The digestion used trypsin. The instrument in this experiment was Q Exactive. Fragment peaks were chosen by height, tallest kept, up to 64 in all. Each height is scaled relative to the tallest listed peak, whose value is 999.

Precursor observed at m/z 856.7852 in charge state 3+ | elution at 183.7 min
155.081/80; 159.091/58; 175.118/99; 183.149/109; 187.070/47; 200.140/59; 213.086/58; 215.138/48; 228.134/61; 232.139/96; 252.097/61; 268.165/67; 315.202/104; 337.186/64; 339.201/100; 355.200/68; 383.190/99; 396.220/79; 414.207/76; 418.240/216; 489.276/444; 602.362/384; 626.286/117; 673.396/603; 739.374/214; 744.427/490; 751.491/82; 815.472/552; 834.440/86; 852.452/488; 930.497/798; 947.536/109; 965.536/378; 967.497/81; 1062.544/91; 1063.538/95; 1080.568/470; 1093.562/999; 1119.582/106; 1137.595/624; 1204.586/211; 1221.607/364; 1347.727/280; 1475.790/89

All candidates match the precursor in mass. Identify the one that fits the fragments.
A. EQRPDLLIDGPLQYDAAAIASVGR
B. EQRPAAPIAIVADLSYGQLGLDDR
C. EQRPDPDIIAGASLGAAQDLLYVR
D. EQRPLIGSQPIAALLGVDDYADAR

Choice A, EQRPDLLIDGPLQYDAAAIASVGR. Matched b and y fragment ions: 21 for A, 2 for B, 4 for C and 2 for D.

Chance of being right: 0.99
Assignments: 155.081 [internal GP], 175.118 [y1], 187.070 [internal DA], 213.086 [internal PD], 232.139 [y2], 268.165 [internal GPL], 339.201 [internal PLQ], 383.190 [internal IDGP], 396.220 [internal GPLQ], 414.207 [b3], 418.240 [y4], 489.276 [y5], 602.362 [y6], 626.286 [b5], 673.396 [y7], 739.374 [b6], 744.427 [y8], 815.472 [y9], 834.440 [b7-H2O], 852.452 [b7], 930.497 [y10], 947.536 [b8-H2O], 965.536 [b8], 1062.544 [b9-H2O], 1063.538 [b9-NH3], 1080.568 [b9], 1093.562 [y11], 1119.582 [b21++], 1137.595 [b10], 1204.586 [y12-NH3], 1221.607 [y12], 1347.727 [b12], 1475.790 [b13]